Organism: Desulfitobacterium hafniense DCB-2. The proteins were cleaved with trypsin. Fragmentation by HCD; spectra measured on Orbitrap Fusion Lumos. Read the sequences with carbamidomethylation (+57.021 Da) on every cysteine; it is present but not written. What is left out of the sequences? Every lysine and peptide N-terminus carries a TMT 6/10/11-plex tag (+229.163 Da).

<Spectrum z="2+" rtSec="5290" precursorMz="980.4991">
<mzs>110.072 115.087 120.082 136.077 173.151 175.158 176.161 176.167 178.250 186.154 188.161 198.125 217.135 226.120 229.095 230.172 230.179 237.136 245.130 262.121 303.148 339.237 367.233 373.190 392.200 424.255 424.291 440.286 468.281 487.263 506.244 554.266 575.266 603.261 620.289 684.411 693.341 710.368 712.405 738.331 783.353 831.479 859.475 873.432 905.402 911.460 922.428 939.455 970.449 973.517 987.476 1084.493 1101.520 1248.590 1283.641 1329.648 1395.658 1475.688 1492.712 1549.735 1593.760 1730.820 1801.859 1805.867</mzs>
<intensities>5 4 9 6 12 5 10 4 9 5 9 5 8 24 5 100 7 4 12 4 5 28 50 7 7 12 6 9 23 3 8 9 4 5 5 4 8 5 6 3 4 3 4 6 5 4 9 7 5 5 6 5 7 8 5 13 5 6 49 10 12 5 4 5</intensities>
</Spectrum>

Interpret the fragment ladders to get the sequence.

The precursor sits at m/z 980.4991 with charge 2+, so the neutral mass is 1958.984 Da.

y ions: C-terminus first, starting mass water plus a proton (19.018):
y ion 554.266: +535.248 = a gap of unknown composition
y ion 710.368: +156.102 = R
y ion 873.432: +163.064 = Y
y ion 987.476: +114.044 = N
y ion 1101.520: +114.044 = N
y ion 1248.590: +147.070 = F
y ion 1395.658: +147.068 = F
y ion 1492.712: +97.054 = P
y ion 1593.760: +101.048 = T
Delta (MH+ - last y): 366.23 = H with the terminal +229.16

The b series is read from the N-terminus and starts from a proton (1.007):
b1 367.233: +366.226 = H with the terminal +229.16
b2 468.281: +101.048 = T
b4 712.405: +244.124 = tentatively F + P, or L/I + M, order unknown
b5 859.475: +147.070 = F
b6 973.517: +114.042 = N

From these steps alone: HTPFFNNYR<gap 535.248>.

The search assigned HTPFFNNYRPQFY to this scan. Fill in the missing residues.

535.248: PQFY, 535.243 by calculation
Peptide mass: 1958.963 Da (calculated).

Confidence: 99%
Marked peaks:
554.27 → y4
710.37 → y5
873.43 → y6
987.48 → y7
1101.52 → y8
1248.59 → y9
1395.66 → y10
1492.71 → y11
1593.76 → y12
367.23 → b1
468.28 → b2
712.41 → b4
859.48 → b5
973.52 → b6
487.26 → b6 2+
693.34 → y5-NH3
970.45 → y7-NH3
1084.49 → y8-NH3
1475.69 → y11-NH3
339.24 → a1
440.29 → a2
684.41 → a4
831.48 → a5
198.13 → int(PQ-CO)
217.14 → int(PF-CO)
226.12 → int(PQ)
229.10 → int(NN)
245.13 → int(PF)
262.12 → int(FN)
373.19 → int(PQF)
392.20 → int(PFF)
506.24 → int(PFFN)
620.29 → int(PFFNN)
783.35 → int(PFFNNY)
110.07 → imm(H)
120.08 → imm(F)
136.08 → imm(Y)
230.17 → whole tag